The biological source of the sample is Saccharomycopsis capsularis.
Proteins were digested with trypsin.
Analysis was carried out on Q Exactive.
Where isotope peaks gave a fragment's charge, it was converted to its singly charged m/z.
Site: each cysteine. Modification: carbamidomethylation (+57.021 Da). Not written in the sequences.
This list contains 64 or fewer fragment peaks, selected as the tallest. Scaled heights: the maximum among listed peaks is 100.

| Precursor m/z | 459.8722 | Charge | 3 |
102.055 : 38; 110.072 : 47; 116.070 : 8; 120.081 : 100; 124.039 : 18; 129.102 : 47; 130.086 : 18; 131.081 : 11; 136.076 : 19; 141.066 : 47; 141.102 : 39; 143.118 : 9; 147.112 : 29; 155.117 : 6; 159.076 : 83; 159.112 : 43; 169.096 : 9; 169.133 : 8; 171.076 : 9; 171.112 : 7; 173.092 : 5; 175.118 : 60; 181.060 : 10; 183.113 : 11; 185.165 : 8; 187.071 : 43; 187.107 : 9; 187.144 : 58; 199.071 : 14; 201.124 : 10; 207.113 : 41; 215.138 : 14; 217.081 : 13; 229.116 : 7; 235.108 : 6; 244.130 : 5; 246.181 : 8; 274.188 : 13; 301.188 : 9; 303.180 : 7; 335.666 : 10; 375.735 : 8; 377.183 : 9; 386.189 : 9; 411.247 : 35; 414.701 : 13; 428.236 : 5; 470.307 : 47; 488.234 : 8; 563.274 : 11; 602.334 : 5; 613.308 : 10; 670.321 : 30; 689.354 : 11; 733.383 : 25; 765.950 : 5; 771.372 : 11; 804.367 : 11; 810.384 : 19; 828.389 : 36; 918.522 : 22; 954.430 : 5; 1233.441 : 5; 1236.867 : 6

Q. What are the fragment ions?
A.
102.06 → Imm-E
110.07 → Imm-H
120.08 → Imm-F
159.08 → a2
175.12 → y1
187.07 → b2
199.07 → internal-ES-H2O
207.11 → internal-SF-CO
217.08 → internal-ES
235.11 → internal-SF
274.19 → y2
335.67 → y6 2+
377.18 → y7-H2O 2+
386.19 → y7 2+
411.25 → y3
414.70 → y8 2+
488.23 → y9 2+
613.31 → y5
670.32 → y6
771.37 → y7
810.38 → y8-H2O
828.39 → y8

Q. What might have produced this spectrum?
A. GEESFGTGSDHVR
Certainty: 99%

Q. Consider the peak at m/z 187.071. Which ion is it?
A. What appears at m/z 187.071 is b2, namely the first 2 residues (GE), charge 1+.

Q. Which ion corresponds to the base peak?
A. Peak m/z 120.081 -> Imm-F: the immonium ion of phenylalanine.

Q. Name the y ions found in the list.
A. y1, y2, y3, y5, y6, y7, y8 and y9.

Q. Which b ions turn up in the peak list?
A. b2.